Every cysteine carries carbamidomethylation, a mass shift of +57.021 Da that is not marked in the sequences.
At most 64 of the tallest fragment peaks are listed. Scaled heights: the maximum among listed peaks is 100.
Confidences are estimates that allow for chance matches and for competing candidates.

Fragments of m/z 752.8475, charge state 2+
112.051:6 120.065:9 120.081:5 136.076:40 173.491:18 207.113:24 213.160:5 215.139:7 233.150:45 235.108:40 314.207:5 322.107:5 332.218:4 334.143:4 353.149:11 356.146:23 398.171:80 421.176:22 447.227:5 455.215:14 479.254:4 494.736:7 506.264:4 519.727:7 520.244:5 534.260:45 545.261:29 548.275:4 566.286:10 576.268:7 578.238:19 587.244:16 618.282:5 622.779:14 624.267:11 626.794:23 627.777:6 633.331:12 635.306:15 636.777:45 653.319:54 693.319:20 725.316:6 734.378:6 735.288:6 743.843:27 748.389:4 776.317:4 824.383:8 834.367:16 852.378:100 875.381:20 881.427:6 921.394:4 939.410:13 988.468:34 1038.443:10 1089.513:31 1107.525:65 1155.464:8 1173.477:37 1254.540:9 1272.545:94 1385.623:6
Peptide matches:
* SFYPEEVSSM(ox)VLT (prob. 0.99)
Mods: oxidation on M10; Elemental formula: C67H101N13O24S; Monoisotopic mass: 1503.6803 Da; Precursor mass error: +0.1 ppm; Intensity explained: 69%; Protein: Heat shock cognate 71 kDa protein (HSPA8, P11142); Protein positions: 113-125; Neutral mass: 1503.680 Da; Termini: one end was not made by the enzyme; Stretches of unproven order: S1-F2, P4-E5, E6-V7
Interpreted peaks:
112.051 6 ?
120.065 9 y1
120.081 5 F immonium
136.076 40 Y immonium
173.491 18 ?
207.113 24 a2
213.160 5 internal VL
215.139 7 y2-H2O
233.150 45 y2
235.108 40 b2
314.207 5 y3-H2O
322.107 5 internal SSM(ox)
332.218 4 y3
334.143 4 internal SM(ox)V
353.149 11 ?
356.146 23 internal PEE
398.171 80 b3
421.176 22 internal VSSM(ox)
447.227 5 internal SM(ox)VL
455.215 14 internal PEEV
479.254 4 y4
494.736 7 ?
506.264 4 ?
519.727 7 ?
520.244 5 ?
534.260 45 ?
545.261 29 ?
548.275 4 y5-H2O
566.286 10 y5
576.268 7 ?
578.238 19 ?
587.244 16 ?
618.282 5 ?
622.779 14 ?
624.267 11 b5
626.794 23 ?
627.777 6 ?
633.331 12 ?
635.306 15 y6-H2O
636.777 45 ?
653.319 54 y6
693.319 20 ?
725.316 6 ?
734.378 6 y7-H2O
735.288 6 ?
743.843 27 p-H2O²⁺
748.389 4 ?
776.317 4 ?
824.383 8 a7
834.367 16 b7-H2O
852.378 100 b7
875.381 20 ?
881.427 6 y8
921.394 4 b8-H2O
939.410 13 b8
988.468 34 ?
1038.443 10 ?
1089.513 31 y10-H2O
1107.525 65 y10
1155.464 8 b10-H2O
1173.477 37 b10
1254.540 9 b11-H2O
1272.545 94 b11
1385.623 6 b12

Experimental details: The sample was sourced from Homo sapiens. Experimental condition: strain: SH-SY5Y; material: conditioned culture medium (secretome); genotype: wild type; medium: serum-free RPMI. The proteins underwent trypsin digestion. The spectra come from Orbitrap Fusion, and fragmentation was by HCD.